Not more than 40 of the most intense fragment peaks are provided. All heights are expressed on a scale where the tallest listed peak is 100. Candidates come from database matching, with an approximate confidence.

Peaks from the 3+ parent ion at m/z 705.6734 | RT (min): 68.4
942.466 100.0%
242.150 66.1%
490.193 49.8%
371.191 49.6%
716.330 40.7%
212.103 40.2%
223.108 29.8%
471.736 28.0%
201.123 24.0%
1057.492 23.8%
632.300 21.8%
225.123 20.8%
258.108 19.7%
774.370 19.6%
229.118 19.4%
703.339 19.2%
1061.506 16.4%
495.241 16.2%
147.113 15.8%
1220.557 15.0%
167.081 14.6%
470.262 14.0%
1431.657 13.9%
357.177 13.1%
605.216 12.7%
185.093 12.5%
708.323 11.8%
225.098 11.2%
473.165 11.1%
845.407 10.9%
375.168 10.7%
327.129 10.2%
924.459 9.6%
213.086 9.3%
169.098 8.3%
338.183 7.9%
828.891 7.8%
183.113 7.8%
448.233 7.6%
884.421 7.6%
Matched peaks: 147.113 = y1 +K | 495.241 = y5 | 632.300 = y6 +H | 703.339 = y7 +A | 774.370 = y8 +A | 845.407 = y9 +A | 942.466 = y10 +P | 471.736 = y10^2 | 1057.492 = y11 +D | 1220.557 = y12 +Y | 1431.657 = y14 +PN | 716.330 = y14^2 | 242.150 = b2 +IQ | 371.191 = b3 +E | 470.262 = b4 +V | 924.459 = y10-18 | 225.123 = b2-17 | 169.098 = int PA | 185.093 = int DP-28 | 201.123 = int EV-28 | 212.103 = int PN | 213.086 = int DP | 225.098 = int HS | 229.118 = int EV | 258.108 = int QE | 327.129 = int DPN | 357.177 = int QEV | 375.168 = int PNY | 448.233 = int PAAAH | 490.193 = int DPNY
Shortlist:
1. IQEVVDPNYDPAAAHSSSSK, 99%
Formula: C90H139N25O34 | Matched intensity: 85% | Bonds covered: 13 of 19 | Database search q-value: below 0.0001 | Observed mass: 2113.998 Da | Order not fixed by the main ion series: I1-Q2, V5-D6, P7-N8

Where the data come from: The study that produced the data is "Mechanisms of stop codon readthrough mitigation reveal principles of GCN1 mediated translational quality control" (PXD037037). Organisms in this study: Caenorhabditis elegans and Homo sapiens. The sample was digested using trypsin. Spectra were acquired by HCD fragmentation; the instrument was Q Exactive HF.